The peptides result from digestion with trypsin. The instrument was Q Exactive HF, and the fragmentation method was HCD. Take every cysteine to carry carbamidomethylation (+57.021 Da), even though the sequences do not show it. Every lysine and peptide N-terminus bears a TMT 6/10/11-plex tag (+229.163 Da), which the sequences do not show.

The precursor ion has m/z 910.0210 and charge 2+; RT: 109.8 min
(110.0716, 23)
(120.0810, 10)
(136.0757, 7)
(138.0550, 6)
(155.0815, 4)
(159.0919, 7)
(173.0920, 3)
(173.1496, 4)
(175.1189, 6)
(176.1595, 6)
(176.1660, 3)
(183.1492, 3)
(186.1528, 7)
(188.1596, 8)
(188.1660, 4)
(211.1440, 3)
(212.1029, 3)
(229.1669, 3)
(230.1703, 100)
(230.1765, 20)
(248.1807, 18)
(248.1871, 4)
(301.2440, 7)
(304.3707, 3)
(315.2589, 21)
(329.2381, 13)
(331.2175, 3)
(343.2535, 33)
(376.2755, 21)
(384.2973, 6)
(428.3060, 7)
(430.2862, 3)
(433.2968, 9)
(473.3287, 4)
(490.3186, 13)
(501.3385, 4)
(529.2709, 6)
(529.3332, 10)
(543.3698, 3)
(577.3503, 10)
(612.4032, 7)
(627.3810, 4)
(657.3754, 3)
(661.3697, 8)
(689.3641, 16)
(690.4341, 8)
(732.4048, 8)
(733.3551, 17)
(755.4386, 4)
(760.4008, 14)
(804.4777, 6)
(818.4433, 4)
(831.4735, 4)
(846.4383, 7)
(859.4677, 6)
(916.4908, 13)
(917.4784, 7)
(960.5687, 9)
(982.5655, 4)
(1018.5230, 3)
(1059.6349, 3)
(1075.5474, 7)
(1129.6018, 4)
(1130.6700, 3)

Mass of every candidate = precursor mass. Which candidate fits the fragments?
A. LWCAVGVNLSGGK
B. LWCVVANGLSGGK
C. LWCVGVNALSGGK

LWCAVGVNLSGGK, candidate A. For the b and y ions, the match counts are 16 for A, 10 for B and 10 for C.

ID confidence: confident
Explained peaks: W immonium at 159.0919, whole tag at 230.1703, a1+ at 315.2589, b1+ at 343.2535, y1+ at 376.2755, y2+ at 433.2968, y3+ at 490.3186, a2+ at 501.3385, b2+ at 529.3332, y4+ at 577.3503, a3+ at 661.3697, b3+ at 689.3641, y5+ at 690.4341, a4+ at 732.4048, b4+ at 760.4008, y6+ at 804.4777, a5+ at 831.4735, b5+ at 859.4677, b6+ at 916.4908, y8+ at 960.5687, y9+ at 1059.6349, b8+ at 1129.6018, y10+ at 1130.6700